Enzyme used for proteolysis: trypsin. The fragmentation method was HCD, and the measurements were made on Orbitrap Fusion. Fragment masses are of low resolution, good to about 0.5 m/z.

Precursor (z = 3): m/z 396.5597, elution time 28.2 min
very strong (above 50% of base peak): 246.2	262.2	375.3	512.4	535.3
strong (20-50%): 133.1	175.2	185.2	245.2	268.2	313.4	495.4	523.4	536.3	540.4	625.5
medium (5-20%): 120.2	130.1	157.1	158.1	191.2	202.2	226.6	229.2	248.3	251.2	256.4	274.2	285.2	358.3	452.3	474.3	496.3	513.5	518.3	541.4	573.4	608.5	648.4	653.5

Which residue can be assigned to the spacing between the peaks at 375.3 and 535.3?
Observed difference: 160.0. Matching residue: cysteine (C) with carbamidomethylation. Residue mass: 160.0.

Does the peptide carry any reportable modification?
Yes, the peptide bears carbamidomethylation on C7.

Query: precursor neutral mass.
A neutral mass of 1186.657 Da follows from (m/z − 1.00728) × 3.

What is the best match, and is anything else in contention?
* KRPSALC(cam)LSR | very high, 99%

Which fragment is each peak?
y4 at 535.3, y3 at 375.3, y2 at 262.2, y1 at 175.2, y4++ or b2-NH3 at 268.2, b5 at 540.4, y4 M+1 at 536.3, y2-NH3 at 245.2, y1-NH3 at 158.1, y1-H2O at 157.1, y8++ or b4-NH3 at 452.3, y4-NH3 at 518.3, y5 at 648.4, b2 at 285.2, b5 M+1 at 541.4, b6 at 653.5

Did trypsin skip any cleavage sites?
Yes; the enzyme missed 1, after K1.

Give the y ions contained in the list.
y1, y2, y3, y4 and y5.